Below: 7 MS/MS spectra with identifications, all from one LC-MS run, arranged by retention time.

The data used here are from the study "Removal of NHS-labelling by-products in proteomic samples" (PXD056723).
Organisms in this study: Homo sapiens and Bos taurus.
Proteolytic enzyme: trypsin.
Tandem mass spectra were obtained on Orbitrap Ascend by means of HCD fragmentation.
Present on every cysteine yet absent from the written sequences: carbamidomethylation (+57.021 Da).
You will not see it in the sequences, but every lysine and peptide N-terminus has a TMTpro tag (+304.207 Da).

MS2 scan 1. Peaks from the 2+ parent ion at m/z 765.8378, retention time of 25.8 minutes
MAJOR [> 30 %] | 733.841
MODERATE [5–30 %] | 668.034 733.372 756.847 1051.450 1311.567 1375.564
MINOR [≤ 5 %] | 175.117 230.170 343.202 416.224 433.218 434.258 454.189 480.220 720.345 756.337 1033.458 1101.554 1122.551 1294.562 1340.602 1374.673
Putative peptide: EMQENDASM[Oxidation]R, 0.90
Monoisotopic mass: 1529.6775 Da
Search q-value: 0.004
From protein: Cytochrome b-c1 complex subunit 1, mitochondrial (UQCRC1, P31930)
Species: Homo sapiens
Labelled peaks:
  756.847 parent-H2O 2+
  1051.450 b6
  480.220 y4
  416.224 y4-CH4SO
  175.117 y1
  1033.458 b6-H2O
  434.258 b1

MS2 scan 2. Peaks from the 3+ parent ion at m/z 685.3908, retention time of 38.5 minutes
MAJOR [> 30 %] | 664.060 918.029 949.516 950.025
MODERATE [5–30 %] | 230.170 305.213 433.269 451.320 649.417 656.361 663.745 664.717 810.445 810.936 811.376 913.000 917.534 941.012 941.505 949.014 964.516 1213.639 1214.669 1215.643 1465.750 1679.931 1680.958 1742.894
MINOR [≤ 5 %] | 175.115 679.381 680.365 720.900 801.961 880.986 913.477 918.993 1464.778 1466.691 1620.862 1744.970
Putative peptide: M[Oxidation]VQEAEKYK, 0.90
Monoisotopic mass: 2053.1699 Da
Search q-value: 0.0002
Labelled peaks:
  664.060 parent-CH4SO 3+
  451.320 y1
  305.213 tag ion
  720.900 b7 2+
  679.381 b3
  801.961 y8 2+

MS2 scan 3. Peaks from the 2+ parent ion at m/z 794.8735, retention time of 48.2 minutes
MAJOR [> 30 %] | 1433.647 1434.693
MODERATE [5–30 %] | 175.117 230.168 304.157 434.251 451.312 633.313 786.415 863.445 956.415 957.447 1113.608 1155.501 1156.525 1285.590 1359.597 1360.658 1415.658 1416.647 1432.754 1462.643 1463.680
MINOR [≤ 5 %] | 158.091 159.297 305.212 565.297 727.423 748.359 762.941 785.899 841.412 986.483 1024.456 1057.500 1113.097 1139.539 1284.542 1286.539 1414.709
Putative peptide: EMFEDTVEER, 0.99
Monoisotopic mass: 1587.7411 Da
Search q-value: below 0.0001
Labelled peaks:
  633.313 y5
  175.117 y1
  304.157 y2
  1285.590 b8
  434.251 b1
  1155.501 y9
  305.212 tag ion
  841.412 b4
  748.359 y6
  158.091 y1-NH3
  1057.500 b6
  565.297 b2
  1024.456 y8

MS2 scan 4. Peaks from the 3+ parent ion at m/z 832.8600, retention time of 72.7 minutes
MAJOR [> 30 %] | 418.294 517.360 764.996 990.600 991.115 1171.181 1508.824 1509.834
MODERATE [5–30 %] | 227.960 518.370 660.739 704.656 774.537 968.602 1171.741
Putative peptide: IVPPWAPPKQPILK, 0.90
Monoisotopic mass: 2495.5814 Da
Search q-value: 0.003
Labelled peaks:
  764.996 y8 2+
  517.360 b2
  418.294 b1
  990.600 y12 2+
  774.537 y4
  660.739 y12 3+

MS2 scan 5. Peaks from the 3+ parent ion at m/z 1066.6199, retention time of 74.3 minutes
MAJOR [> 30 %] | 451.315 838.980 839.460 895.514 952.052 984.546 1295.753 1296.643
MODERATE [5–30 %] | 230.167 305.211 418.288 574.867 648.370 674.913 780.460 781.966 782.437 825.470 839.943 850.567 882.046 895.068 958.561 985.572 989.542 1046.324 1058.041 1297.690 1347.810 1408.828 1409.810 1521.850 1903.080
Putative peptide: LKPSNAQSQNILPTIGFSIEK, 0.90
Monoisotopic mass: 3196.8641 Da
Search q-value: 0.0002
From protein: ADP-ribosylation factor-like protein 6 (ARL6, Q9H0F7)
Species: Homo sapiens
Labelled peaks:
  952.052 b12 2+
  895.514 b11 2+
  1295.753 y9
  984.546 y6
  838.980 b10 2+
  451.315 y1
  781.966 b9 2+
  1408.828 y10
  1903.080 b12
  780.460 y4
  648.370 y9 2+
  305.211 tag ion
  1347.810 b7
  418.288 b1
  574.867 b5 2+

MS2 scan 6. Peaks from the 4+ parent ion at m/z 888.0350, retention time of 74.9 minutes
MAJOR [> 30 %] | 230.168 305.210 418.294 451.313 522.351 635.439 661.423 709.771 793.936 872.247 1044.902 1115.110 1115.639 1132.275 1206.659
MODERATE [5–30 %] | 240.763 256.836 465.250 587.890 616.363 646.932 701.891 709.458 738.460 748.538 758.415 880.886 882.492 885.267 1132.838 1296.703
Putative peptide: IPLNKFPGFAKPGTEQYLLAK, 0.90
Monoisotopic mass: 3548.1277 Da
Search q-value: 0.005
From protein: Sorting nexin-9 (SNX9, Q9Y5X1)
Species: Homo sapiens
Labelled peaks:
  418.294 b1
  661.423 b6 2+
  451.313 y1
  522.351 y2
  635.439 y3
  305.210 tag ion
  587.890 b5 2+
  748.538 y4
  709.458 b11 3+
  738.460 b8 2+

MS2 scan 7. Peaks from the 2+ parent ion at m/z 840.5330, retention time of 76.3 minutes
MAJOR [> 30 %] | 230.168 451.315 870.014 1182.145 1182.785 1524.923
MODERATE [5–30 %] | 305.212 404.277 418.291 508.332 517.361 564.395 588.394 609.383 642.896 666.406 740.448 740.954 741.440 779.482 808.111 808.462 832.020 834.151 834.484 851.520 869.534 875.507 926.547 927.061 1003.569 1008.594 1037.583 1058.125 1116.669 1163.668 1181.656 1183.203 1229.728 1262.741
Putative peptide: LVASAEQLLK, 0.90
Monoisotopic mass: 1679.0479 Da
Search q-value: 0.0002
Labelled peaks:
  451.315 y1
  564.395 y2
  418.291 b1
  305.212 tag ion
  1116.669 b8
  1003.569 b7
  1262.741 y9
  1163.668 y8
  517.361 b2
  875.507 b6
  832.020 parent-NH3 2+
  588.394 b3
  1229.728 b9